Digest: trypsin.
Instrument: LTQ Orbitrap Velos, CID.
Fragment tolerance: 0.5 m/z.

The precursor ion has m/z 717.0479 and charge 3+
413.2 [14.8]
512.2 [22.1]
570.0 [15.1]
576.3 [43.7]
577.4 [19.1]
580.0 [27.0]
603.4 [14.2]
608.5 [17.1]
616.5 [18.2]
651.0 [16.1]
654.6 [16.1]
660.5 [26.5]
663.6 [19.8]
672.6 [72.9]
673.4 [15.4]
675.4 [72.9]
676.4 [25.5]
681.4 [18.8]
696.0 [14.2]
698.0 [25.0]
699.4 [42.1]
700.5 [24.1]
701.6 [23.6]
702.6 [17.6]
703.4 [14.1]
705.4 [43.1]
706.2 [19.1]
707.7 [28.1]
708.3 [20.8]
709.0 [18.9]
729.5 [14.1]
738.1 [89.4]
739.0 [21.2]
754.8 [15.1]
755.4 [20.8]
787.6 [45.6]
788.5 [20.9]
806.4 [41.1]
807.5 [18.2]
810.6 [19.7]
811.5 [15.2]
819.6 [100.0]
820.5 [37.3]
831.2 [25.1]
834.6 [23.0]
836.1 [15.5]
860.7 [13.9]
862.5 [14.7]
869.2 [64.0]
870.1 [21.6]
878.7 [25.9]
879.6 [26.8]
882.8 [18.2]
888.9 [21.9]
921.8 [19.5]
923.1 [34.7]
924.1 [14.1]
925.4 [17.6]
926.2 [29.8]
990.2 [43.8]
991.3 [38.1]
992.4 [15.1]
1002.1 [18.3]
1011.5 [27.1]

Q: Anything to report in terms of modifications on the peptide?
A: The answer is no.

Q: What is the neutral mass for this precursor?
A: 2148.122 Da, i.e. (m/z − 1.00728) × 3.

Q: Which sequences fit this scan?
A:
1. AVELVENKQFGQMVSLAGTK [0.99]

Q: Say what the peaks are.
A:
413.2,b(4)
512.2,b(5)
570.0,y(11)^2
576.3,y(6)
577.4,y(6) isotope
608.5,b(11)^2
672.6,b(12)^2
675.4,y(7)
676.4,y(7) isotope
698.0,y(13)^2
738.1,b(13)^2
787.6,b(14)^2
806.4,y(8)
807.5,y(8) isotope
819.6,y(15)^2
869.2,y(16)^2
923.1,b(17)^2
990.2,y(18)^2
1002.1,b(19)^2
1011.5,b(9)

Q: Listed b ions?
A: b4, b5, b9, b11, b12, b13, b14, b17 and b19.

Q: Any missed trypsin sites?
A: The count is 1, after K8.

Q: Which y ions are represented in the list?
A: y6, y7, y8, y11, y13, y15, y16 and y18.